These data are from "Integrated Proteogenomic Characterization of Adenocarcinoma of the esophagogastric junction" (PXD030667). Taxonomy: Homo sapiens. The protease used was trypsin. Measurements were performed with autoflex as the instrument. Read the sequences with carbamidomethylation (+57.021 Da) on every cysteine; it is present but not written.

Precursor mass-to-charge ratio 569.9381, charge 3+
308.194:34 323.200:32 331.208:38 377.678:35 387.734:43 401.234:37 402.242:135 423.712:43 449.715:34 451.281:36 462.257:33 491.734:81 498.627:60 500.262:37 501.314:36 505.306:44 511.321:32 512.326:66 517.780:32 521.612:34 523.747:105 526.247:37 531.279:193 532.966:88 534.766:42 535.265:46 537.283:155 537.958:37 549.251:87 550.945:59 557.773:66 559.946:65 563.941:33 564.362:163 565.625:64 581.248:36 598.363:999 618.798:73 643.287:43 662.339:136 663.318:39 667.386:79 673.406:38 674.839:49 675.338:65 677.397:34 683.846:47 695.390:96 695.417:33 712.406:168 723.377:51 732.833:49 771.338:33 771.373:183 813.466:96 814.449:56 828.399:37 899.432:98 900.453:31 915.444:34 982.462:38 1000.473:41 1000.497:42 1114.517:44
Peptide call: KRPS(+79.97)LPSS(+79.97)PSPGLPK, probability 75% or KRPS(+79.97)LPSSPS(+79.97)PGLPK, probability 15% or KRPS(+79.97)LPS(+79.97)SPSPGLPK, probability 5%
These differ only in where the modification sits.
Protein: Transforming growth factor beta-1-induced transcript 1 protein (TGFB1I1, O43294) | Species: Homo sapiens
Marked peaks, assuming the first: 511.32 -> y5, 523.75 -> y10(2+), 549.25 -> b4, 662.34 -> b5, 423.71 -> b7(2+), 732.83 -> b13(2+), 677.40 -> y7-H2O, 663.32 -> y13-H3PO4(2+), 451.28 -> b4-H3PO4, 564.36 -> b5-H3PO4, 331.21 -> b6-H3PO4(2+), 828.40 -> b7-H2O, 915.44 -> b8-H3PO4, 683.85 -> b13-H3PO4(2+), 537.28 -> prec-H3PO4(3+), 563.94 -> prec-H2O(3+)